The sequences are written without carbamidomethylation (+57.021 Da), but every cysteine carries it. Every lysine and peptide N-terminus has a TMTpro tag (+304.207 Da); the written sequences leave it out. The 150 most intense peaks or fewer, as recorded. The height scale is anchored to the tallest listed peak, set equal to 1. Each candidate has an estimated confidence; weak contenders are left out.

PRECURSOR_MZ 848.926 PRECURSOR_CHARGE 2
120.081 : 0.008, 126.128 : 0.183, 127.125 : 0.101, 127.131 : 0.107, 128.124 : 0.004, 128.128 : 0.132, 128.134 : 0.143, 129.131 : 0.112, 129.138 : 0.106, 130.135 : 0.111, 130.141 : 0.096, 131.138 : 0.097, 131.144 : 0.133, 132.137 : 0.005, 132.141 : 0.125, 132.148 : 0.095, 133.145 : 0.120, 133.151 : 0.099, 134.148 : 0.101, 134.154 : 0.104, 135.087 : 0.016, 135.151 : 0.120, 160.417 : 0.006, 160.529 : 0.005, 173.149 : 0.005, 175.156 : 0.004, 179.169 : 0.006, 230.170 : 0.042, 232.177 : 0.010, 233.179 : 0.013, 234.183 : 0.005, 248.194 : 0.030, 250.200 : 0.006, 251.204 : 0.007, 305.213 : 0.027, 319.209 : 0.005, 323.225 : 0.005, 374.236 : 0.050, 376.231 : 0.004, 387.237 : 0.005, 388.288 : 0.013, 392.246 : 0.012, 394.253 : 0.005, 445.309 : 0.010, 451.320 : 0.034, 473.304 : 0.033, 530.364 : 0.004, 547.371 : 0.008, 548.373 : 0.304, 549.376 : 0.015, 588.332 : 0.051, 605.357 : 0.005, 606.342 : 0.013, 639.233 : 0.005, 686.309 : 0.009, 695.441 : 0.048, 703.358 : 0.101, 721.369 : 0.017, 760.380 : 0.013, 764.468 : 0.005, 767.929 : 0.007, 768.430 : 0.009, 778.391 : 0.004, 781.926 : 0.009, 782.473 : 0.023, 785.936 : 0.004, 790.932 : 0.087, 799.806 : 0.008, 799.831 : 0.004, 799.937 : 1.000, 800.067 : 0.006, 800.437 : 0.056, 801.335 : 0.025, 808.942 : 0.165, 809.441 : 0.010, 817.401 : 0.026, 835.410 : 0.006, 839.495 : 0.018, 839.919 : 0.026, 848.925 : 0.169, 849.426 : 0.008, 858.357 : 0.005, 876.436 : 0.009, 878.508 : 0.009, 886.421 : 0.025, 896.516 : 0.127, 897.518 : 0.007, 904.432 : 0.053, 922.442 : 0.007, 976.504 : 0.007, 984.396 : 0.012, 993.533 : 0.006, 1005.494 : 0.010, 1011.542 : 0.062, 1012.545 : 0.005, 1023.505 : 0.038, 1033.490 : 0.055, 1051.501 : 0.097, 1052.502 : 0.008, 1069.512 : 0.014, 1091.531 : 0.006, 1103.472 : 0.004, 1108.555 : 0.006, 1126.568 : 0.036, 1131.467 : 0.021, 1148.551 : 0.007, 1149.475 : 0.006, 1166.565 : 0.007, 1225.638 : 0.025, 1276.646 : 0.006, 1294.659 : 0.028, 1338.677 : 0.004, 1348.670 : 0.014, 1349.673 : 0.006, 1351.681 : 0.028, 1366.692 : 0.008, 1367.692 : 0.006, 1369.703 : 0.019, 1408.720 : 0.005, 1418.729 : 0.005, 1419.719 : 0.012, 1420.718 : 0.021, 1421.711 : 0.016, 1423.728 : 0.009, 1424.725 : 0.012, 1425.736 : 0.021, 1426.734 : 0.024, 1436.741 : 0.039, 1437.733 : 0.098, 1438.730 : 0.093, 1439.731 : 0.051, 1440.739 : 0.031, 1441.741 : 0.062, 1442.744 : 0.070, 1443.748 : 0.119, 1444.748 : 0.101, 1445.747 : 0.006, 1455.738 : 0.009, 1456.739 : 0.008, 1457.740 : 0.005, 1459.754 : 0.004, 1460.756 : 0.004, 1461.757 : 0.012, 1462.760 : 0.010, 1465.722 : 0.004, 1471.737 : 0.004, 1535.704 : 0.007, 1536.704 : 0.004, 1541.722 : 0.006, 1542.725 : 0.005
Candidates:
  S[Phospho]VDDGGSFPK (99%)
Monoisotopic mass: 1695.8366 Da | Share of listed intensity explained: 72% | Bonds covered: 9 of 9 | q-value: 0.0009 | Source protein: Muscarinic acetylcholine receptor M3 (CHRM3, P20309) | Location: 413-422 | Protein's organism: Homo sapiens | Measured neutral mass: 1695.837 Da | Residues whose order the peaks leave open: none
Peak assignments: 799.937 (parent-H3PO4^2); 548.373 (y2); 126.128 (reporter); 848.925 (parent^2); 128.134 (reporter); 131.144 (reporter); 128.128 (reporter); 896.516 (y6); 132.141 (reporter); 135.151 (reporter); 133.145 (reporter); 129.131 (reporter); 130.135 (reporter); 127.131 (reporter); 129.138 (reporter); 134.154 (reporter); 134.148 (reporter); 703.358 (b4-H3PO4); 127.125 (reporter); 133.151 (reporter); 1051.501 (b8-H3PO4); 131.138 (reporter); 130.141 (reporter); 132.148 (reporter); 1011.542 (y7); 800.437 (parent-H3PO4^2 M+1); 904.432 (b7-H3PO4); 588.332 (b3-H3PO4); 695.441 (y3); 1126.568 (y8); 451.320 (y1); 473.304 (b2-H3PO4); 305.213 (tag ion); 817.401 (b6-H3PO4); 839.919 (parent-H2O^2); 1225.638 (y9); 801.335 (b4); 782.473 (y4); 1131.467 (b8-H2O); 839.495 (y5); 549.376 (y2 M+1); 760.380 (b5-H3PO4); 984.396 (b7-H2O); 686.309 (b3); 878.508 (y6-H2O); 1052.502 (b8-H3PO4 M+1); 849.426 (parent^2 M+1); 120.081 (Imm-F); 1148.551 (b9-H3PO4); 897.518 (y6 M+1); 993.533 (y7-H2O); 1108.555 (y8-H2O); 1149.475 (b8); 1012.545 (y7 M+1); 764.468 (y4-H2O); 858.357 (b5); 132.137 (reporter); 530.364 (y2-H2O); 128.124 (reporter)

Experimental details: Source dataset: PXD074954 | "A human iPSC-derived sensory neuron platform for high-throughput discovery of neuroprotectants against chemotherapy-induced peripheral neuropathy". Sample species: Homo sapiens. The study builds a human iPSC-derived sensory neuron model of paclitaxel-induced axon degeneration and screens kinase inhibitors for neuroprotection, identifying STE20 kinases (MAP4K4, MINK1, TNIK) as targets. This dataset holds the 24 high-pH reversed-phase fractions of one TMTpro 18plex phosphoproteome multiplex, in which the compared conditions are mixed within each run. Sample details: run type: fraction series; extract: Fe-NTA phosphopeptide enrichment; fraction: 2. Enzymatic digestion was performed using trypsin. Instrument used: Orbitrap Ascend. Fragmentation used: HCD.